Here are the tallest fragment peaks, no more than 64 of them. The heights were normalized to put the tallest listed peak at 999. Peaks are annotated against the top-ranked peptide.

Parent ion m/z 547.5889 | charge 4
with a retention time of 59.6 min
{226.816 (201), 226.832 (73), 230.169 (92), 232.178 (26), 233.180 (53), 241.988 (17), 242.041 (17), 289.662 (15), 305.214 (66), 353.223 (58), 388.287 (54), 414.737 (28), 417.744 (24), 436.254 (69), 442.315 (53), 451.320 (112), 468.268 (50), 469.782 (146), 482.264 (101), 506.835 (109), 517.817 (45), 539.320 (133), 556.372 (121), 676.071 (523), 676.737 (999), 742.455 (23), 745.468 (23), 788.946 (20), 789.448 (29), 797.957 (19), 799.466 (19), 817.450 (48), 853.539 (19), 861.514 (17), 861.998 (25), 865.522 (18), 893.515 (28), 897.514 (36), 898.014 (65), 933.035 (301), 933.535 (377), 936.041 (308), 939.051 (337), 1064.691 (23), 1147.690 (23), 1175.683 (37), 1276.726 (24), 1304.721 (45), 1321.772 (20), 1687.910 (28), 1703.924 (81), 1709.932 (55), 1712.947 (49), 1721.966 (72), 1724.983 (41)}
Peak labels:
305.214,whole tag
353.223,b3 2+
417.744,b4 2+
436.254,b1
442.315,y2 2+
451.320,y1
482.264,b5 2+
506.835,y3 2+
556.372,y4 2+
817.450,b4-NH3
1175.683,b7
1276.726,a8
1304.721,b8
Rank 1: (tmtpro)-MLREELVEK(tmtpro)K(tmtpro) - 90%
PTMs: a TMTpro tag on the N-terminus, a TMTpro tag on K9 and a TMTpro tag on K10; Formula: C79[13C]21H174N18[15N]6O26S; Intensity explained: 16%; Bonds covered: 8 of 9; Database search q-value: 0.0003; From protein: Phosphoenolpyruvate synthase (ppsA, Q6MIK2); Protein positions: 232-241; Species: Bdellovibrio bacteriovorus; Measured neutral mass: 2186.326 Da

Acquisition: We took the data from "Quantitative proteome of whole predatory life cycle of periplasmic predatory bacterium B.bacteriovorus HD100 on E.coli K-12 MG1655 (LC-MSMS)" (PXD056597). Organism: Bdellovibrio bacteriovorus HD100. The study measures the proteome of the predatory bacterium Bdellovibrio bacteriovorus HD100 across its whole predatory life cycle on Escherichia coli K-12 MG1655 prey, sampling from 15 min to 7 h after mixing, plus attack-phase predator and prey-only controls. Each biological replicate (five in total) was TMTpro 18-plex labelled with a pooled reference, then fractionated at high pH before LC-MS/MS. The sample was digested using trypsin. Instrument = Orbitrap Fusion Lumos.